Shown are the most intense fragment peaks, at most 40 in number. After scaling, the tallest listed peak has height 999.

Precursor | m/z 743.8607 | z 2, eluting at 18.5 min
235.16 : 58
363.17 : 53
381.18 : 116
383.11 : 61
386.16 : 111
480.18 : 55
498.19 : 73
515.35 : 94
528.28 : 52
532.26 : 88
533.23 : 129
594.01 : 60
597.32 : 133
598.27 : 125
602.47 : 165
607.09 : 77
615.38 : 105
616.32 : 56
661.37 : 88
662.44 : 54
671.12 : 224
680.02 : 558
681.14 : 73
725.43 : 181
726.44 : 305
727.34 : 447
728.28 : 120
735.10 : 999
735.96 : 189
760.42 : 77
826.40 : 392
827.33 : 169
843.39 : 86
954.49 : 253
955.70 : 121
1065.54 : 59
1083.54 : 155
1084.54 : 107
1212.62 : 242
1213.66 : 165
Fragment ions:
| m/z | ion |
|---|---|
| 386.16 | y(3)-H2O+ |
| 515.35 | y(4)-H2O+ or y(9)-H2O++ |
| 533.23 | y(4)+ |
| 602.47 | y(10)++ |
| 661.37 | y(5)+ |
| 671.12 | b(12)++ |
| 727.34 | b(7)+ |
| 728.28 | b(7)+ isotope |
| 735.10 | precursor-H2O++ |
| 760.42 | y(6)+ |
| 826.40 | b(8)+ |
| 827.33 | b(8)+ isotope |
| 954.49 | b(9)+ |
| 1065.54 | b(10)-H2O+ |
| 1083.54 | b(10)+ |
| 1084.54 | b(10)+ isotope |
| 1212.62 | b(11)+ |
| 1213.66 | b(11)+ isotope |
Sequence: [Gln->pyro-Glu]-QGDRTGEVKEEQK, confident, 99%
Theoretical neutral mass: 1485.7059 Da | From protein: Germination protein M (HNR31_000457, A0A7V9Z4C2) | Position in protein: 57-69 | Order not fixed by the main ion series: Q1-D3, R4-E7

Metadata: The sample originates from Thermaerobacillus caldiproteolyticus. Sample conditions: strain: 1A02591; material: culture supernatant (secretome); medium: casein medium (0.3% casein, 0.2% yeast extract, artificial seawater, pH 7.5); time: 12 h growth at 55°C; extract: TCA/acetone precipitated proteins, trypsin digest; genome: JAEILW000000000. The protein sample was treated with trypsin for digestion. Instrument used: LTQ Orbitrap Elite. Fragmentation used: CID. The fragment scans are low resolution (about ±0.5 m/z).